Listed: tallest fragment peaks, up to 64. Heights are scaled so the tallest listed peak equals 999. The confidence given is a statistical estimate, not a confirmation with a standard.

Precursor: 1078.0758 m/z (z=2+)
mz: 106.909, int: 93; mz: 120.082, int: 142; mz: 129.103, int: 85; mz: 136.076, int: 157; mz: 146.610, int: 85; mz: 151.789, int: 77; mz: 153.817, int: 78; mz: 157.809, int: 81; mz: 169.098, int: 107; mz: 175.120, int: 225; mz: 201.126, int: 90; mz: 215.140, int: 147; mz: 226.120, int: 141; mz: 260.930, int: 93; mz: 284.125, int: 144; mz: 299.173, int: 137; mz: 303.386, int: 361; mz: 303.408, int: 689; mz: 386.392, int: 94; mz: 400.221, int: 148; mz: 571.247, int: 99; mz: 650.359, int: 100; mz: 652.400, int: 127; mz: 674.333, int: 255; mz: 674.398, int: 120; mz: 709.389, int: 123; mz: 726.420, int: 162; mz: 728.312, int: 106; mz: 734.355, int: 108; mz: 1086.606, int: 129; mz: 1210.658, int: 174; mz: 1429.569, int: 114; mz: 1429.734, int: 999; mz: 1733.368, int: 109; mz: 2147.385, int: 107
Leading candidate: TLNALNVPMDISHYNALLR (good)
Elemental formula: C95H155N27O28S; Calculated monoisotopic mass: 2154.1256 Da; Matched intensity: 37%; Bonds covered: 5 of 18; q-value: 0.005; Protein: Leucine-rich PPR motif-containing protein, mitochondrial (bsf, Q9VJ86)
Matched peaks:
| m/z | ion |
|---|---|
| 1429.734 | y12 |
| 175.120 | y1 |
| 726.420 | b7 |
| 136.076 | immonium Y |
| 400.221 | b4 |
| 215.140 | b2 |
| 299.173 | internal LNA |
| 1086.606 | y9 |
| 709.389 | b7-NH3 |

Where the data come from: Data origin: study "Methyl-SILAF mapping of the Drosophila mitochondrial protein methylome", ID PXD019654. The sample analysed here came from Drosophila melanogaster. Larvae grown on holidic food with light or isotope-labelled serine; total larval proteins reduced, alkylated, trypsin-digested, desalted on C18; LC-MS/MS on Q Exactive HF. Enzymatic digestion was performed using trypsin. Fragmentation method: HCD.